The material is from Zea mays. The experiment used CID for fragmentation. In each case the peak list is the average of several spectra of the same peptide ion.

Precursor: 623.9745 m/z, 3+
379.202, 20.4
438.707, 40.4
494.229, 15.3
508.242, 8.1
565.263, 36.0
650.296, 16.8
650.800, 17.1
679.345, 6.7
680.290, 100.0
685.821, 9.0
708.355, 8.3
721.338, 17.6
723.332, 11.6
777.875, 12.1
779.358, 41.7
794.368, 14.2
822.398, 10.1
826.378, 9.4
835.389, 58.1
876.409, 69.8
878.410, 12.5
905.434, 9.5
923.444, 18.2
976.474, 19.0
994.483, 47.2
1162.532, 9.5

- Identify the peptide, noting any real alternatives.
  SLDLAAHGGTAPVDADGFR
How sure: 99%

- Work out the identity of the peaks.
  {"680.290": "y6", "876.409": "y8", "835.389": "y17 2+", "994.483": "b11", "779.358": "y7", "438.707": "y8 2+", "565.263": "y5", "379.202": "y3", "976.474": "b11-H2O", "923.444": "b10", "721.338": "y15 2+", "650.800": "y13 2+ iso1", "650.296": "y13 2+", "494.229": "y4", "777.875": "y16 2+", "822.398": "b9", "1162.532": "y12", "905.434": "b10-H2O", "826.378": "y17-H2O 2+", "685.821": "y14 2+", "708.355": "b7"}

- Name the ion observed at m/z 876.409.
  The ion y8 accounts for m/z 876.409: the last 8 residues (PVDADGFR), charge 1+.

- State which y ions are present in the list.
  y3, y4, y5, y6, y7, y8, y12, y13, y14, y15, y16 and y17.

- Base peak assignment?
  m/z 680.290 corresponds to y6, i.e. the last 6 residues (DADGFR), charge 1+.

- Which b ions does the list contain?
  b7, b9, b10 and b11.